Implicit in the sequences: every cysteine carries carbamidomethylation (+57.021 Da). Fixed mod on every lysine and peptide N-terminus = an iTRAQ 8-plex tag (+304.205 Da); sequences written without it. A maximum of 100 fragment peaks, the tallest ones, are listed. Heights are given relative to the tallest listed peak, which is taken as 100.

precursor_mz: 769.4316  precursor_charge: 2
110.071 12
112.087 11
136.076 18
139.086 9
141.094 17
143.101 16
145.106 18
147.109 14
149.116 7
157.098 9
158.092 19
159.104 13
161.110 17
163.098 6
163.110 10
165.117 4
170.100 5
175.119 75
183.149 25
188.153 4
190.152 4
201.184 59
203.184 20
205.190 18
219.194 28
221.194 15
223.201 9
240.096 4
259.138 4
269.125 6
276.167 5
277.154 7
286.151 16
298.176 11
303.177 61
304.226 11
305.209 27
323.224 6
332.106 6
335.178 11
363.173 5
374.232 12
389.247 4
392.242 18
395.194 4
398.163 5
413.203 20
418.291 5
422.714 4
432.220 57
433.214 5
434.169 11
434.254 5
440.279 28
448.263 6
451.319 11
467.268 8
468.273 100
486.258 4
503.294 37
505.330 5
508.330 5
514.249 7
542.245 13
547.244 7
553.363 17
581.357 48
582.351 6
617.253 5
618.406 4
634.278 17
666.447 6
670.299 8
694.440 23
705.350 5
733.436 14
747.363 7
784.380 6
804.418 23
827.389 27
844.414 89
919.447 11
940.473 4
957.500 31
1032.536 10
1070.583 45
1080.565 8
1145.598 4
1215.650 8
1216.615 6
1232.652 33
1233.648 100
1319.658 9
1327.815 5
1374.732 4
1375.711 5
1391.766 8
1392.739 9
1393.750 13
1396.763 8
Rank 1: YLLPISDEQR
Assignment confidence: 99%
Alternatives: none close
Elemental formula: C62[13C]7H112N17[15N]O21; Precursor error: +2.1 ppm; Intensity explained: 47%; Cleavages seen: 9 of 9; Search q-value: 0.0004; Protein: SEC7 domain-containing protein (PHATRDRAFT_54143, B7FTA4); Position in protein: 1363-1372; Organism: Phaeodactylum tricornutum; Order not shown by the fragments: none
Annotated peaks: 112.087 = Imm-R-NH3, 136.076 = Imm-Y, 158.092 = y1-NH3, 175.119 = y1, 286.151 = y2-NH3, 298.176 = internal PIS, 303.177 = y2, 332.106 = internal SDE, 413.203 = internal PISD, 422.714 = y7++, 432.220 = y3, 440.279 = a1, 468.273 = b1, 542.245 = internal PISDE, 547.244 = y4, 553.363 = a2, 581.357 = b2, 617.253 = y5-NH3, 634.278 = y5, 666.447 = a3, 670.299 = internal PISDEQ, 694.440 = b3, 747.363 = y6, 827.389 = y7-NH3, 844.414 = y7, 940.473 = y8-NH3, 957.500 = y8, 1070.583 = y9

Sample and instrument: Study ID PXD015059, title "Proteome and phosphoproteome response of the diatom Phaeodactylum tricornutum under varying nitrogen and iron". The sample material stems from Phaeodactylum tricornutum. The sample: material: cells. The digest was prepared with trypsin. Spectrometer: LTQ Orbitrap Velos.